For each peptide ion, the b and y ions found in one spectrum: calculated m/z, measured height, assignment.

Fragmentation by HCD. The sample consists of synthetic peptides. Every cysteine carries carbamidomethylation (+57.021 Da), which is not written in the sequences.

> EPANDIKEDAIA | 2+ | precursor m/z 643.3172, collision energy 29
203.139=100 [y2]  227.103=14 [b2]
274.176=2 [y3]  298.140=7 [b3]
412.183=5 [b4]  527.210=5 [b5]
542.251=19 [b10(2+)]  578.796=23 [y11(2+)]
598.793=9 [b11(2+)]  640.294=23 [b6]
646.341=37 [y6]  759.425=21 [y7]
874.452=14 [y8]  897.431=7 [b8]
988.495=16 [y9]  1012.458=9 [b9]
1059.532=16 [y10]  1083.495=58 [b10]

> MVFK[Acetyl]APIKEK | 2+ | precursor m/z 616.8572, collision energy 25
147.113=15 [y1]  231.116=30 [b2]
276.155=12 [y2]  378.185=7 [b3]
404.250=7 [y3]  501.803=100 [y8(2+)]
543.804=2 [b9(2+)]  548.290=11 [b4]
551.337=16 [y9(2+)]  614.387=33 [y5]
619.327=16 [b5]  685.424=40 [y6]
829.464=3 [b7]  855.530=23 [y7]
957.559=14 [b8]  1002.598=63 [y8]
1086.602=19 [b9]  1101.667=3 [y9]

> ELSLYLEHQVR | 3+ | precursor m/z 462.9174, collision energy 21
243.134=4 [b2]  270.156=3 [y4(2+)]
334.677=4 [y5(2+)]  391.219=29 [y6(2+)]
402.246=2 [y3]  472.751=100 [y7(2+)]
529.293=22 [y8(2+)]  539.305=4 [y4]
572.809=73 [y9(2+)]  629.351=2 [y10(2+)]
668.347=4 [y5]  781.432=2 [y6]
944.495=1 [y7]

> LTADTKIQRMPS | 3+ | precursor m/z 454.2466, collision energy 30
106.050=39 [y1]  203.103=47 [y2]
215.139=21 [b2]  334.143=5 [y3]
430.245=22 [y7(2+)]  480.768=69 [y8(2+)]
490.244=18 [y4]  538.282=29 [y9(2+)]
573.800=93 [y10(2+)]  618.303=48 [y5]
624.324=100 [y11(2+)]  731.387=65 [y6]
859.482=15 [y7]  960.530=7 [y8]
1075.556=5 [y9]

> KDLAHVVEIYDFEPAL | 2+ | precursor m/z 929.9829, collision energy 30
132.102=1 [y1]  203.139=11 [y2]
244.129=1 [b2]  300.192=100 [y3]
428.250=2 [b4]  429.234=3 [y4]
446.748=1 [b8(2+)]  503.290=3 [b9(2+)]
565.309=6 [b5]  584.822=2 [b10(2+)]
642.335=13 [b11(2+)]  664.378=12 [b6]
715.869=7 [b12(2+)]  716.361=2 [y12(2+)]
763.446=9 [b7]  780.391=9 [b13(2+)]
828.917=3 [b14(2+)]  864.436=3 [b15(2+)]
892.489=11 [b8]  1005.573=13 [b9]
1168.636=5 [b10]  1283.663=7 [b11]
1430.731=4 [b12]  1431.715=2 [y12]
1559.774=9 [b13]

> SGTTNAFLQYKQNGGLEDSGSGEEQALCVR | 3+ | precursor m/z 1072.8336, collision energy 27
175.119=23 [y1]  274.187=20 [y2]
434.218=51 [y3]  532.236=18 [b6]
547.302=36 [y4]  618.339=24 [y5]
679.305=14 [b7]  746.398=33 [y6]
792.389=23 [b8]  875.440=46 [y7]
1004.483=20 [y8]  1006.471=15 [b19(2+)]
1061.504=77 [y9]  1067.495=100 [y20(2+)]
1148.536=35 [y10]  1149.027=64 [y21(2+)]
1205.558=66 [y11]  1213.056=32 [y22(2+)]
1269.598=86 [y23(2+)]  1292.590=70 [y12]
1335.599=34 [b26(2+)]  1343.132=58 [y24(2+)]
1378.651=35 [y25(2+)]  1407.617=64 [y13]
1435.672=21 [y26(2+)]  1486.196=19 [y27(2+)]
1536.659=40 [y14]  1649.744=15 [y15]

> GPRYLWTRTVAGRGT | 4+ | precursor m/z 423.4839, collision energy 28
231.127=2 [y5(2+)]  294.169=4 [b5(2+)]
311.183=5 [b3]  333.188=2 [y3]
368.868=2 [y10(3+)]  377.873=1 [b9(3+)]
387.208=6 [b6(2+)]  390.210=12 [y4]
409.236=11 [y8(2+)]  459.759=94 [y9(2+)]
461.247=14 [y5]  474.246=10 [b4]
512.951=8 [y13(3+)]  545.302=5 [y14(3+)]
552.799=100 [y10(2+)]  566.307=6 [b9(2+)]
587.330=16 [b5]  609.341=3 [y11(2+)]
615.841=4 [b10(2+)]  661.363=2 [y7]

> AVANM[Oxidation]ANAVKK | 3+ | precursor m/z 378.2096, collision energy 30
147.113=63 [y1]  171.113=100 [b2]
223.160=3 [y4(2+)]  242.150=5 [b3]
275.208=76 [y2]  280.182=2 [y5(2+)]
315.700=3 [y6(2+)]  356.193=23 [b4]
374.276=23 [y3]  389.218=43 [y7(2+)]
445.313=36 [y4]  446.239=76 [y8(2+)]
481.758=98 [y9(2+)]  503.228=13 [b5]
531.292=9 [y10(2+)]  559.356=57 [y5]
630.393=89 [y6]  688.308=5 [b7]
777.429=42 [y7]  891.472=9 [y8]
962.509=3 [y9]

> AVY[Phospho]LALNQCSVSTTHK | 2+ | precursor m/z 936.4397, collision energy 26
147.113=6 [y1]  171.113=6 [b2]
284.172=8 [y2]  385.219=10 [y3]
414.142=83 [b3]  486.267=21 [y4]
527.227=79 [b4]  573.299=48 [y5]
598.264=89 [b5]  672.367=7 [y6]
711.348=35 [b6]  729.872=27 [y13(2+)]
759.400=19 [y7]  825.391=9 [b7]
851.387=46 [y14(2+)]  863.387=7 [b15(2+)]
919.430=50 [y8]  953.449=21 [b8]
1047.489=36 [y9]  1161.532=100 [y10]
1274.616=72 [y11]  1345.653=54 [y12]
1458.737=18 [y13]

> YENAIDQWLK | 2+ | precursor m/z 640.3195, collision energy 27
147.113=21 [y1]  260.197=13 [y2]
293.113=100 [b2]  407.156=35 [b3]
446.276=16 [y3]  478.193=29 [b4]
494.267=3 [y8(2+)]  558.788=2 [y9(2+)]
574.335=18 [y4]  591.277=5 [b5]
689.362=63 [y5]  706.304=2 [b6]
802.446=56 [y6]  834.363=1 [b7]
873.483=33 [y7]  987.526=99 [y8]
1020.442=2 [b8]  1116.568=14 [y9]
1133.526=1 [b9]

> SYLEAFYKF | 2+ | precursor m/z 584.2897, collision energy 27
166.086=13 [y1]  251.103=78 [b2]
294.181=25 [y2]  364.187=19 [b3]
457.245=16 [y3]  459.242=7 [y7(2+)]
493.229=7 [b4]  540.774=3 [y8(2+)]
564.266=6 [b5]  604.313=18 [y4]
675.350=41 [y5]  711.335=6 [b6]
804.393=59 [y6]  874.398=4 [b7]
917.477=100 [y7]